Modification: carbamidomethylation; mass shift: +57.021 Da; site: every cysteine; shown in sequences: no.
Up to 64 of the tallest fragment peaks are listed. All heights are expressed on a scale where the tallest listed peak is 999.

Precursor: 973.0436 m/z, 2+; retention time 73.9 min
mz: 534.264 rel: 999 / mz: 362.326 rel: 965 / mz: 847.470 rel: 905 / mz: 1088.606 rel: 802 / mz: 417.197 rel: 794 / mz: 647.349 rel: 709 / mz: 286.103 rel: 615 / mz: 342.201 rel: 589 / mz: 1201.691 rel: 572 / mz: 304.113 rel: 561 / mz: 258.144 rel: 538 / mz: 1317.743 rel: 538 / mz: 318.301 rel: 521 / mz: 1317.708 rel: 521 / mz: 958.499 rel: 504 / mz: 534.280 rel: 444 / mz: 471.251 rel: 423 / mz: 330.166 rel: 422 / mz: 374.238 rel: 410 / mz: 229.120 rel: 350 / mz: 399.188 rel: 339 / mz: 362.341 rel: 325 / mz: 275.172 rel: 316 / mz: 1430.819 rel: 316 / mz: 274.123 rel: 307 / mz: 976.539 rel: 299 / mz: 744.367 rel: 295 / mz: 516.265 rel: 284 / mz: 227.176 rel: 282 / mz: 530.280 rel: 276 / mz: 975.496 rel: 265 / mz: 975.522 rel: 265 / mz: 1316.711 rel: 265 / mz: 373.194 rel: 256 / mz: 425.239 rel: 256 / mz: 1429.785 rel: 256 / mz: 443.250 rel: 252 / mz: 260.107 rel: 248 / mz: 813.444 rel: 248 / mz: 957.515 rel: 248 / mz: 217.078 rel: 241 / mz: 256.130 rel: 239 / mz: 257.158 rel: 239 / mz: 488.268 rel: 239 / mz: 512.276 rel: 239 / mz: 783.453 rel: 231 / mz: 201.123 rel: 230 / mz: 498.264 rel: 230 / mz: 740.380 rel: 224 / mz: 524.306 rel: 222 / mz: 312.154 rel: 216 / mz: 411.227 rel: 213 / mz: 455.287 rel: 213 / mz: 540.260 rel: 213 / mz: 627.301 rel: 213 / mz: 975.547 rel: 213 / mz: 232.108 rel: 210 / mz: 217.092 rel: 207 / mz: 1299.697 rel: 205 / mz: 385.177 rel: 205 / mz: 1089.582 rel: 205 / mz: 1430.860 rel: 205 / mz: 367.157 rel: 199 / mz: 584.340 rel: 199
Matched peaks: 275.172: y2 | 374.238: y3 | 534.264: y4 | 647.349: y5 | 847.470: y7 | 975.522: y8 | 488.268: y8++ | 1088.606: y9 | 1201.691: y10 | 1316.711: y11 | 1429.785: y12 | 516.265: b5 | 744.367: b7 | 257.158: y2-H2O | 258.144: y2-NH3 | 957.515: y8-H2O | 958.499: y8-NH3 | 1299.697: y11-NH3 | 256.130: b3-H2O | 385.177: b4-H2O | 498.264: b5-H2O | 286.103: internal SSE-H2O | 304.113: internal SSE | 312.154: internal SEL-H2O | 330.166: internal SEL | 342.201: internal LLD | 417.197: internal SSEL | 443.250: internal SELL | 455.287: internal LLDL
Possible peptides:
1. VSSELLDLLQSLLCVQK 0.99
Modified residues: only the fixed ones | Chemical formula: C85H149N21O28S | Mass error: +6.4 ppm | Cleavages seen: 10 of 16 | Protein's organism: Mus musculus | Measured neutral mass: 1944.073 Da | Residues whose order the peaks leave open: V1-L5, S11-L12, Q16-K17

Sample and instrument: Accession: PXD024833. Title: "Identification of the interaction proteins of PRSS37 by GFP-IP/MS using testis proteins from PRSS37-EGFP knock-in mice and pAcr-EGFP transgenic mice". The sample is from Mus musculus. Testis lysates immunoprecipitated with anti-GFP mAb magnetic beads; SDS elution, TCA precipitation, reduction/alkylation, trypsin digestion; nanoLC C18 90 min gradient on TripleTOF 5600, IDA mode. The sample: material: testis; genotype: PRSS37-EGFP knock-in heterozygous; extract: anti-GFP immunoprecipitation. Protease: trypsin. Acquisition was done on TripleTOF 5600.